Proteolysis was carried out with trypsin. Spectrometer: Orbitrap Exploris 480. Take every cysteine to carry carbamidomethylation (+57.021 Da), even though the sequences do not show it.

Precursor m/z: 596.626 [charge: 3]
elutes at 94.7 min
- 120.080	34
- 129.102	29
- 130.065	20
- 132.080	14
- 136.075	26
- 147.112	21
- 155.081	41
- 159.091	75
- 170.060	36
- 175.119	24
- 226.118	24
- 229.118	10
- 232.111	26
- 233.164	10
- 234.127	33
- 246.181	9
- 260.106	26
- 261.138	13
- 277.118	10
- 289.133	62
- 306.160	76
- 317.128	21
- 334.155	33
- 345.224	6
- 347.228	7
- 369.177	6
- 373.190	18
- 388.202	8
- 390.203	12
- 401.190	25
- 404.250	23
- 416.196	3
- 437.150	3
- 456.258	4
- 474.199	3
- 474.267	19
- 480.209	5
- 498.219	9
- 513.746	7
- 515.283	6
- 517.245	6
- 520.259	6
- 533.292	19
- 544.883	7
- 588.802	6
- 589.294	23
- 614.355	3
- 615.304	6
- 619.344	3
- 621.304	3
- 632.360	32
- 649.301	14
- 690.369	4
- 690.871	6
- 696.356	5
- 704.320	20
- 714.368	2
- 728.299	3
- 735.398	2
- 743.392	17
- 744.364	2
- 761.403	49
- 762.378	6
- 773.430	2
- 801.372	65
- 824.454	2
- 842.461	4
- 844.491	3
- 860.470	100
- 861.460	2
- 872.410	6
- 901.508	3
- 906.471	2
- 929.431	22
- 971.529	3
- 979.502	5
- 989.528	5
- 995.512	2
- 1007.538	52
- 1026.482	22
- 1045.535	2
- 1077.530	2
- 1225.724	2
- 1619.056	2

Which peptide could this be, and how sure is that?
{"CVIFEIPGAPDDEAVR": "99%"}

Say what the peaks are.
120.080 -> immonium F, 175.119 -> y1, 226.118 -> int PGA, 232.111 -> a2, 260.106 -> b2, 345.224 -> y3, 373.190 -> b3, 390.203 -> int IFE, 401.190 -> y7^2+, 456.258 -> y4-18, 474.267 -> y4, 513.746 -> y10^2+, 520.259 -> b4, 589.294 -> y5, 621.304 -> a5, 649.301 -> b5, 704.320 -> y6, 762.378 -> b6, 801.372 -> y7, 872.410 -> y8, 929.431 -> y9, 1026.482 -> y10
Further peaks fit a co-eluting peptide: WFVEVEGTVK (2+), giving 147.112 -> y1, 246.181 -> y2, 334.155 -> b2, 347.228 -> y3, 404.250 -> y4, 533.292 -> y5, 632.360 -> y6, 761.403 -> y7, 860.470 -> y8, 1007.538 -> y9